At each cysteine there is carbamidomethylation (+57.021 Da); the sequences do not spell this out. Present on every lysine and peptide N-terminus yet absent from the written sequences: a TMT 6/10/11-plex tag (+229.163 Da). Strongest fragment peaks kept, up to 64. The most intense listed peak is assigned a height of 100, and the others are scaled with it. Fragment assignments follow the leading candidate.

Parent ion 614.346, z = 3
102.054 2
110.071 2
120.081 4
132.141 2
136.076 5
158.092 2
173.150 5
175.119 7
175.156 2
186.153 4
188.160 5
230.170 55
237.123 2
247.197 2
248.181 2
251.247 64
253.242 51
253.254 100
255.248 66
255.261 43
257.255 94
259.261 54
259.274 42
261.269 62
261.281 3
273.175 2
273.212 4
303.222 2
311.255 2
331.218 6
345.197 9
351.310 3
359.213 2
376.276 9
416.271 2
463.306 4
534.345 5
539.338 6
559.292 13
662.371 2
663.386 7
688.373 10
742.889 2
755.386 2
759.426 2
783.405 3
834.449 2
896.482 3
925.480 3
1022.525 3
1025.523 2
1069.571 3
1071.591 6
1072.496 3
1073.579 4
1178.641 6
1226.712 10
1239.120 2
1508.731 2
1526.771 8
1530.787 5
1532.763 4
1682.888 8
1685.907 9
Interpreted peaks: 376.28 = y1 +K, 463.31 = y2 +S, 534.35 = y3 +A, 663.39 = y4 +E, 925.48 = y6 +FD, 345.20 = b1 +D, 559.29 = b3 +VD, 1178.64 = b6 +KFD, 416.27 = a2, 102.05 = E immonium, 120.08 = F immonium, 230.17 = whole tag
Sequence: DVDKFDEASK, strong
Elemental formula: C73[13C]12H136N15[15N]3O26
Theoretical neutral mass: 1840.0187 Da
Protein match: ATP-dependent DNA helicase 2 subunit 2 (MGAL_10B049555, A0A8B6GM94)
Neutral mass: 1840.016 Da

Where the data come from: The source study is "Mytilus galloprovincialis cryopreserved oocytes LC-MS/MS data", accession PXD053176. Sampled organism(s): Mytilus galloprovincialis. Sample details: material: oocytes; multiplexed conditions: seawater control, DMSO 1.5 M, ethylene glycol 1.5 M, each cryoprotectant with flash freezing or monitored slow freezing; fraction: 3. Digestion of the proteins employed trypsin. Measurements were performed with LTQ Orbitrap Elite as the instrument.